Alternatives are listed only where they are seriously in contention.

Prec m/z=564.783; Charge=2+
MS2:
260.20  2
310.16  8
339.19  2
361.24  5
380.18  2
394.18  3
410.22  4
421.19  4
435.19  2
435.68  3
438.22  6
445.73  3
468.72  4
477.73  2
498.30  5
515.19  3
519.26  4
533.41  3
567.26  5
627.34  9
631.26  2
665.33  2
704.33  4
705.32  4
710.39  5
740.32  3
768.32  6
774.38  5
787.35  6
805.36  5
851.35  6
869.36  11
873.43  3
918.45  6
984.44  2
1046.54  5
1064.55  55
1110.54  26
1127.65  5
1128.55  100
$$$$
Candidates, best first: no reliable match
Neutral mass: 1127.551 Da

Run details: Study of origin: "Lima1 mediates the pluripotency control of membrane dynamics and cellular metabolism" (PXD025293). Sampled organism(s): Mus musculus. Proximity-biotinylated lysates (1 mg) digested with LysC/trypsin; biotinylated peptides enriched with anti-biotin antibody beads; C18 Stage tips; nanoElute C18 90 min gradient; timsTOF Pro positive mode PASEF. Conditions of this sample: treatment: proximity-dependent biotinylation of Lima1 interactors; extract: anti-biotin antibody enrichment of biotinylated peptides. Cleaved with trypsin. Run on timsTOF Pro. Processing: isotope clusters collapsed and converted to charge 1; other peaks left as measured.